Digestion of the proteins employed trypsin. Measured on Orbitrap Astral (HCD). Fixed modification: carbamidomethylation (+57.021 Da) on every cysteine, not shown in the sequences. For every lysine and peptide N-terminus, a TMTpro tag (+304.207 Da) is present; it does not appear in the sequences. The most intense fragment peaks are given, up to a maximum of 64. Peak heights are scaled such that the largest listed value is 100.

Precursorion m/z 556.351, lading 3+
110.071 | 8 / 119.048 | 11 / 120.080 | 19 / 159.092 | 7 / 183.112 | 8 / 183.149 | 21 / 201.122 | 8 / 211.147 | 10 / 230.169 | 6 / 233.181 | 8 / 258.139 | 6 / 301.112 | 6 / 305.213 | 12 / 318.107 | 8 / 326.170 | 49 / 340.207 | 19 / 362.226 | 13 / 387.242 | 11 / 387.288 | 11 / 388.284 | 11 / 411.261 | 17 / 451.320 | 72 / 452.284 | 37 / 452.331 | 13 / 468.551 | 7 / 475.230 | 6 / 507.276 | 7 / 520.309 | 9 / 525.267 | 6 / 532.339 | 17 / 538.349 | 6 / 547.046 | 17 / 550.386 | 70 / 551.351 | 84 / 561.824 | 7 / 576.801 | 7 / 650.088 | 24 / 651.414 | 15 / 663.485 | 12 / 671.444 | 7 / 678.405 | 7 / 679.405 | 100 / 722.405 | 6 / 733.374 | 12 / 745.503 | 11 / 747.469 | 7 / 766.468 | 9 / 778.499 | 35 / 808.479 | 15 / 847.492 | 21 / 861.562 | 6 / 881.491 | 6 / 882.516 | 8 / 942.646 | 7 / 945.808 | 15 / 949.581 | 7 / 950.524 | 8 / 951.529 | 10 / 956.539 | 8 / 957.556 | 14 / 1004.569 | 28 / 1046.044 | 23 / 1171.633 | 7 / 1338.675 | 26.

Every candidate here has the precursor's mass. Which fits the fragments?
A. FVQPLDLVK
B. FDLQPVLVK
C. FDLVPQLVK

A, peptide FVQPLDLVK. Ion matches (b and y): 8 for A, 5 for B and 5 for C.

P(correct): 99%
Interpreted peaks: 120.080 Imm-F, 305.213 cleaved tag, 326.170 internal PLD, 451.320 y1, 452.284 b1, 550.386 y2, 551.351 b2, 651.414 a3, 663.485 y3, 679.405 b3, 778.499 y4, 1004.569 b6